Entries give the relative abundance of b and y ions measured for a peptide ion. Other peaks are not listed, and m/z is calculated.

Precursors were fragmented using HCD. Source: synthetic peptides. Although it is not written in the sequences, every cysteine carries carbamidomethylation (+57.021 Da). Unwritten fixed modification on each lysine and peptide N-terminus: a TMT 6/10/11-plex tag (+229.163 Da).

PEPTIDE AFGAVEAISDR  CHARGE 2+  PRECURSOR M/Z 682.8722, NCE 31
```
m/z 175.119 (I=100) (y1)
m/z 290.146 (I=4) (y2)
m/z 301.207 (I=41) (b1)
m/z 377.178 (I=6) (y3)
m/z 448.276 (I=23) (b2)
m/z 490.262 (I=3) (y4)
m/z 505.297 (I=8) (b3)
m/z 561.299 (I=39) (y5)
m/z 576.334 (I=19) (b4)
m/z 675.403 (I=30) (b5)
m/z 690.342 (I=10) (y6)
m/z 789.410 (I=9) (y7)
m/z 804.445 (I=44) (b6)
m/z 860.447 (I=5) (y8)
m/z 875.482 (I=33) (b7)
m/z 917.469 (I=21) (y9)
m/z 988.567 (I=19) (b8)
m/z 1064.537 (I=34) (y10)
m/z 1075.599 (I=3) (b9)
m/z 1190.625 (I=40) (b10)
```

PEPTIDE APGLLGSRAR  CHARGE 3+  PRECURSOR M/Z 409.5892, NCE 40
```
m/z 175.119 (I=47) (y1)
m/z 201.632 (I=1) (y3^2)
m/z 246.156 (I=10) (y2)
m/z 273.659 (I=3) (y5^2)
m/z 301.207 (I=59) (b1)
m/z 330.201 (I=5) (y6^2)
m/z 386.743 (I=4) (y7^2)
m/z 398.260 (I=7) (b2)
m/z 402.257 (I=2) (y3)
m/z 415.254 (I=7) (y8^2)
m/z 455.282 (I=100) (b3)
m/z 463.780 (I=50) (y9^2)
m/z 489.289 (I=2) (y4)
m/z 491.306 (I=3) (b8^2)
m/z 546.311 (I=15) (y5)
m/z 568.366 (I=32) (b4)
m/z 659.395 (I=9) (y6)
m/z 772.479 (I=2) (y7)
m/z 829.500 (I=6) (y8)
m/z 926.553 (I=3) (y9)
```

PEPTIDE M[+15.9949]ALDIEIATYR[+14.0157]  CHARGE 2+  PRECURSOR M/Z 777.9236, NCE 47
```
m/z 189.135 (I=100) (y1)
m/z 352.198 (I=18) (y2)
m/z 377.206 (I=13) (b1)
m/z 448.243 (I=6) (b2)
m/z 453.246 (I=9) (y3)
m/z 524.283 (I=12) (y4)
m/z 561.327 (I=2) (b3)
m/z 637.367 (I=24) (y5)
m/z 676.354 (I=18) (b4)
m/z 766.409 (I=5) (y6)
m/z 789.438 (I=5) (b5)
m/z 879.493 (I=35) (y7)
m/z 918.480 (I=8) (b6)
m/z 994.520 (I=6) (y8)
m/z 1107.604 (I=3) (y9)
m/z 1178.642 (I=9) (y10)
```